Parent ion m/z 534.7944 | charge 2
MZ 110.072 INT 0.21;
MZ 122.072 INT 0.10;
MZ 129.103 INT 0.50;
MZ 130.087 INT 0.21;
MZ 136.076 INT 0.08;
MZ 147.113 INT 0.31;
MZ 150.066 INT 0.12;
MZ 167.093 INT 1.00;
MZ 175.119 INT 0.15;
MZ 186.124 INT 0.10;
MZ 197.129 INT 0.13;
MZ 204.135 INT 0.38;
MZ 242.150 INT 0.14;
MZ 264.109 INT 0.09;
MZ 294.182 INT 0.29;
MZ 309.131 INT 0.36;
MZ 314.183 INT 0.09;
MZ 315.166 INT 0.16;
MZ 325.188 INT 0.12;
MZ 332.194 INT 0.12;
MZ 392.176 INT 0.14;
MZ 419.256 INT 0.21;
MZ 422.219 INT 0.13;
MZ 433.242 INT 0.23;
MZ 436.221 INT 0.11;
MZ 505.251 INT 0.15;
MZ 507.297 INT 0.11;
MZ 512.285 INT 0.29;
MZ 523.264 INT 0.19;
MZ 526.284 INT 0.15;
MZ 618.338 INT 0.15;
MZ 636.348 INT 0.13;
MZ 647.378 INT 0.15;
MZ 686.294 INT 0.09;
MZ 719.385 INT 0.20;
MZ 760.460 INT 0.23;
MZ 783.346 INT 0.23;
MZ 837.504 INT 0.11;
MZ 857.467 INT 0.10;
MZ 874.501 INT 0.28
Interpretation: [Carbamidomethyl]-HNLTITQGK, 0.65; H[Carbamidomethyl]NLTITQGK, 0.25
Observed mass: 1067.574 Da
Fragment matches, assuming the first:
| m/z | ion |
|---|---|
| 110.072 | immonium H |
| 129.103 | y1-H2O |
| 130.087 | y1-NH3 |
| 147.113 | y1 |
| 167.093 | a1 |
| 186.124 | y2-H2O |
| 204.135 | y2 |
| 309.131 | b2 |
| 314.183 | y3-H2O |
| 315.166 | y3-NH3 |
| 332.194 | y3 |
| 422.219 | b3 |
| 433.242 | y4 |
| 505.251 | b4-H2O |
| 523.264 | b4 |
| 526.284 | precursor-NH3 2+ |
| 618.338 | b5-H2O |
| 636.348 | b5 |
| 647.378 | y6 |
| 719.385 | b6-H2O |
| 760.460 | y7 |
| 857.467 | y8-NH3 |
| 874.501 | y8 |

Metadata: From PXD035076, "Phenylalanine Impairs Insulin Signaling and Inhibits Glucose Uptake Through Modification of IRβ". The sample originates from Homo sapiens. Conditions of this sample: strain: HepG2; material: cells; genotype: ectopic expression of FLAG-tagged insulin receptor; extract: anti-FLAG immunoprecipitation of insulin receptor, on-bead trypsin digest. The digestion used trypsin. How were the spectra acquired? On Orbitrap Fusion Lumos, using HCD.